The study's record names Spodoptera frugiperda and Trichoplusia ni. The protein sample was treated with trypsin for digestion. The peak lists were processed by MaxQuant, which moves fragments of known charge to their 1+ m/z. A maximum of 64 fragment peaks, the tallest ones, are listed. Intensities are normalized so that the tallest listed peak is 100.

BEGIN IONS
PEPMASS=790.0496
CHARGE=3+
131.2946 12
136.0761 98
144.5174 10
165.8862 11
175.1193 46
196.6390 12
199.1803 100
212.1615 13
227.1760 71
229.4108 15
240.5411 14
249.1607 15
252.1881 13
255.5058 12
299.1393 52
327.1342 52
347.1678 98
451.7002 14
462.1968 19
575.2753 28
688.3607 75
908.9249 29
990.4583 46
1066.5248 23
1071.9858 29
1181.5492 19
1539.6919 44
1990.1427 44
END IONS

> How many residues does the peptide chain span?
It has 19 residues.

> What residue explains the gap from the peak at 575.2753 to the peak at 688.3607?
Spacing 113.0854 -> leucine or isoleucine (L/I), residue mass 113.0841.

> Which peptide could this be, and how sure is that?
IIYYYLDDKDNTYLLDGDR
Est. probability: 0.99

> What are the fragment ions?
136.0761 is Y immonium; 175.1193 is y1; 199.1803 is a2; 227.1760 is b2; 299.1393 is internal YY-CO; 327.1342 is internal YY; 347.1678 is y3; 462.1968 is y4; 575.2753 is y5; 688.3607 is y6; 1066.5248 is y9; 1181.5492 is y10; 1539.6919 is y13

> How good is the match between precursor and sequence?
The computed m/z is 790.0496; the error is therefore 0.0 ppm.